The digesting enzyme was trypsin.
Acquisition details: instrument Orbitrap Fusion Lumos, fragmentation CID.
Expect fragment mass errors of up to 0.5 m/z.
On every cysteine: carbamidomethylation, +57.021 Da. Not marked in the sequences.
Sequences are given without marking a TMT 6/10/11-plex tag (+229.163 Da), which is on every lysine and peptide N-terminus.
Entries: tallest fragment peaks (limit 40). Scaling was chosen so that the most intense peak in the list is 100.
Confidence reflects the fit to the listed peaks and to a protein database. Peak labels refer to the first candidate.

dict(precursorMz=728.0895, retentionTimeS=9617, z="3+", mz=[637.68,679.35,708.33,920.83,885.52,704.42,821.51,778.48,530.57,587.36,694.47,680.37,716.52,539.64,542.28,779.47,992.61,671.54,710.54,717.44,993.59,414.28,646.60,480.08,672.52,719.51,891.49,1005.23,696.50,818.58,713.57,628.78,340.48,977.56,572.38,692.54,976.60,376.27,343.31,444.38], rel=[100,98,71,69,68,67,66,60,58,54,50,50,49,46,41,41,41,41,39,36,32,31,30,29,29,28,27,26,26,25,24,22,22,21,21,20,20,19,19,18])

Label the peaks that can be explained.
343.31	y3
414.28	y4
542.28	y5
679.35	y6
340.48	y6++
778.48	y7
891.49	y8
992.61	y9
572.38	b3
671.54	b4
818.58	b5
976.60	b7
646.60	b10++
920.83	b15++
680.37	y6 isotope
993.59	y9 isotope

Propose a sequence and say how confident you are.
QTLVFSATLTLVHQAPAR (99%)

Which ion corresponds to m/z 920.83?
The peak at m/z 920.83 is the ion b15++, which here means the first 15 residues (QTLVFSATLTLVHQA), charge 2+.

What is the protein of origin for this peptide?
ATP-dependent RNA helicase DDX24 (DDX24, Q9GZR7), residues 502 to 519.

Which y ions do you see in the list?
y3, y4, y5, y6, y7, y8 and y9.

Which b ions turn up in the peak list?
b3, b4, b5, b7, b10 and b15.